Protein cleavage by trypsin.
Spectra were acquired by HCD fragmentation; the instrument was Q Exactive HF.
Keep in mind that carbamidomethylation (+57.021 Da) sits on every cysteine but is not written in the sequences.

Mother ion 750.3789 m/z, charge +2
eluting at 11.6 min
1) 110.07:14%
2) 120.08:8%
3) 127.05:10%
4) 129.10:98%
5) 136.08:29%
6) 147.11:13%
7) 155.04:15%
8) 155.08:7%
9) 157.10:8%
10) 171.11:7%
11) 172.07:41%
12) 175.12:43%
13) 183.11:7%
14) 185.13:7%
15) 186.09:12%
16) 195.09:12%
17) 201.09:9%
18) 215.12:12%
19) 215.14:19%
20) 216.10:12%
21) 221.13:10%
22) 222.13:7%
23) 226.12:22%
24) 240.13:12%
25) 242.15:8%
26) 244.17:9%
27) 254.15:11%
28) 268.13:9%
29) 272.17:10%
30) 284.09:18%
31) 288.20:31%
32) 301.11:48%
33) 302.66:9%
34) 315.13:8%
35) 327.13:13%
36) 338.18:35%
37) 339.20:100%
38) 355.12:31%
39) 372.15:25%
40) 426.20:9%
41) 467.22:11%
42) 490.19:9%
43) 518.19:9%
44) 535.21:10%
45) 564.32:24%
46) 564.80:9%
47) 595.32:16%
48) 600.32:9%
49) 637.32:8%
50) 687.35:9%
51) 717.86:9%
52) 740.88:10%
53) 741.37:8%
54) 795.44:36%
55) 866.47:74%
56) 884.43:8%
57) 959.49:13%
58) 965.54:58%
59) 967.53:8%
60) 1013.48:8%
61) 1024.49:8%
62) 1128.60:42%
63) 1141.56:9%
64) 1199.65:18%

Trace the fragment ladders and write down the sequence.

Precursor neutral mass is 1498.743 Da (m/z 750.3789, charge state 2+).

y series | from C-terminus | start H2O + H+ (19.018):
y1 175.12: +156.10 = R
y2 338.18: +163.06 = Y
y3 467.22: +129.04 = E
y4 595.32: +128.10 = K
y6 795.44: +200.12 = a gap that could be L/I + S, or T + V
y7 866.47: +71.03 = A
y8 965.54: +99.07 = V
y9 1128.60: +163.06 = Y
y10 1199.65: +71.05 = A
Whole peptide (MH+) minus the last y ion: 300.10 = residues not identified by this step

b ladder (N-terminus first), start = proton (1.007):
b2 172.07: +171.06 = a gap that could be G + N
b3 301.11: +129.04 = E
b4 372.15: +71.04 = A
b5 535.21: +163.06 = Y

From these steps alone: {171.06}EAYVA{200.12}KEYR.

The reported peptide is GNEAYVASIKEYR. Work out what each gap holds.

Gap 171.06 -> GN (171.064)
Gap 200.12 -> SI (200.116)
The peptide's calculated mass is 1498.742 Da.

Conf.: very strong, 99%
Fragment annotation:
| m/z | ion |
|---|---|
| 136.08 | imm Y |
| 155.04 | b2-NH3+ |
| 171.11 | int. VA |
| 172.07 | b2+ |
| 175.12 | y1+ |
| 201.09 | int. EA |
| 284.09 | b3-NH3+ |
| 301.11 | b3+ |
| 315.13 | int. NEA |
| 338.18 | y2+ |
| 355.12 | b4-NH3+ |
| 372.15 | b4+ |
| 467.22 | y3+ |
| 518.19 | b5-NH3+ |
| 535.21 | b5+ |
| 564.80 | y9++ |
| 595.32 | y4+ |
| 600.32 | y10++ |
| 741.37 | parent-H2O++ |
| 795.44 | y6+ |
| 866.47 | y7+ |
| 965.54 | y8+ |
| 1128.60 | y9+ |
| 1199.65 | y10+ |